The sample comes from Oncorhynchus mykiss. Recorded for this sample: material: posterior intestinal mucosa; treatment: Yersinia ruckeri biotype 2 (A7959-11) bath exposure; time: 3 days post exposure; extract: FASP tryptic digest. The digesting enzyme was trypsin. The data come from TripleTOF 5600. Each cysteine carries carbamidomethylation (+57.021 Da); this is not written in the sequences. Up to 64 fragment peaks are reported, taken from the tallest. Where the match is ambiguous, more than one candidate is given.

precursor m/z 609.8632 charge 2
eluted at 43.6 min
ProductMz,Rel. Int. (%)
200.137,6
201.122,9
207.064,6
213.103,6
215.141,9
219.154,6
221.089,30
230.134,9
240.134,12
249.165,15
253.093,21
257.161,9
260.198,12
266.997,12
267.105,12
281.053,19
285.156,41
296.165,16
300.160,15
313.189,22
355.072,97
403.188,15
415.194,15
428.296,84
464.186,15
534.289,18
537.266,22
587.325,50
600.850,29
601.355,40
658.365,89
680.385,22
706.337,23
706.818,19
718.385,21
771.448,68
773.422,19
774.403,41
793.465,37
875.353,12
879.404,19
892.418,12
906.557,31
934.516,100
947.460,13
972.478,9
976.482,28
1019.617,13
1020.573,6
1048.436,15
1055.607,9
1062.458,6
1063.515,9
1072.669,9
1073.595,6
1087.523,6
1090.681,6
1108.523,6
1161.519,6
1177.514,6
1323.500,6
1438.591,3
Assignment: QAILLHDPAIK (99%)
Modified residues: none
Chemical formula: C56H95N15O15
Calculated monoisotopic mass: 1217.7132 Da
Precursor error: -1.1 ppm
Intensity explained: 29%
Backbone bonds with an ion: 7 of 10
Matched peaks: 260.198 [y2], 296.165 [b3-NH3], 313.189 [b3], 428.296 [y4], 600.850 [prec-H2O^2], 601.355 [prec-NH3^2], 680.385 [y6], 773.422 [b7-H2O], 774.403 [b7-NH3], 793.465 [y7], 906.557 [y8], 1019.617 [y9], 1055.607 [b10-NH3], 1072.669 [y10-H2O], 1090.681 [y10]